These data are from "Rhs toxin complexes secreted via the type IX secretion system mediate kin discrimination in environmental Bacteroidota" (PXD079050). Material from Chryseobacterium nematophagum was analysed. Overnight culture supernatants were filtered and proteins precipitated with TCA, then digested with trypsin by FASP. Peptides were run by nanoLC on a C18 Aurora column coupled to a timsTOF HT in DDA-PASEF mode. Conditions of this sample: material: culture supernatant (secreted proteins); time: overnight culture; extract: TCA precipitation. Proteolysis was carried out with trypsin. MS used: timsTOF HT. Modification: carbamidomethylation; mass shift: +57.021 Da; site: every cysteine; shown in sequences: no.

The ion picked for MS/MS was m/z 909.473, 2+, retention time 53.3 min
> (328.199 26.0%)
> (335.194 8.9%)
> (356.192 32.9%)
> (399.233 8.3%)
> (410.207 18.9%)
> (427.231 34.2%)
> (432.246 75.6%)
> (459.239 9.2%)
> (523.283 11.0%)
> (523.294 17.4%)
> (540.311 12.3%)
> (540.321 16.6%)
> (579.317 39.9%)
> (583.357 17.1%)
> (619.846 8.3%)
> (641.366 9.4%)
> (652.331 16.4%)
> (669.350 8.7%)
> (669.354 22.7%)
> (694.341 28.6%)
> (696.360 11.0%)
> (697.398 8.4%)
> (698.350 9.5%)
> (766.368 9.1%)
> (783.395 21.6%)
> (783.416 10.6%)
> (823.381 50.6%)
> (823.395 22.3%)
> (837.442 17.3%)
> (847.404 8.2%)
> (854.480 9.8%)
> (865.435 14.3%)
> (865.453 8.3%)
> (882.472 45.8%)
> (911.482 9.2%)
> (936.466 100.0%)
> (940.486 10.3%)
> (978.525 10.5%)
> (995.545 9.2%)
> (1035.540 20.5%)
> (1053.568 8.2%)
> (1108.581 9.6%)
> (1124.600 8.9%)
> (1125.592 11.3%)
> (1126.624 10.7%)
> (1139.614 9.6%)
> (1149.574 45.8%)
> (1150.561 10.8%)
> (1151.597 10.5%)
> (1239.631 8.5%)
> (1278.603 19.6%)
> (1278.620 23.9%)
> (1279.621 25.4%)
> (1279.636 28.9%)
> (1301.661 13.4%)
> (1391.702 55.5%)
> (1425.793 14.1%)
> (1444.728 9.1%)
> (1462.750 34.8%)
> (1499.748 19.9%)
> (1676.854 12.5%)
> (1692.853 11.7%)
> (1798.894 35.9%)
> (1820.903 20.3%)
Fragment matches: y(8) 936.466 | y(4) 432.246 | y(12) 1391.702 | y(7) 823.381 | b(9) 882.472 | y(10) 1149.574 | y(5) 579.317 | y(13) 1462.750 | b(5) 427.231 | b(4) 356.192 | y(6) 694.341 | a(4) 328.199 | y(11) iso1 1279.621 | y(11) 1278.620 | b(7) 669.354 | b(8) 783.395 | y(9) 1035.540 | b(5)-NH3 410.207 | b(7)-NH3 652.331 | b(9)-NH3 865.435 | b(6) 540.311 | b(6)-NH3 523.283 | y(12)^2 696.360 | b(10)-NH3 978.525 | a(7) 641.366 | b(10) 995.545 | y(13)-H2O 1444.728 | b(8)-NH3 766.368 | b(11) 1124.600 | y(3) 335.194 | b(12) 1239.631 | a(5) 399.233
Proposed peptides: {"AANVALENVLEDFPSTK": "high, 99%"}
Share of listed intensity explained: 66%; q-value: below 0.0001; Organism: Chryseobacterium nematophagum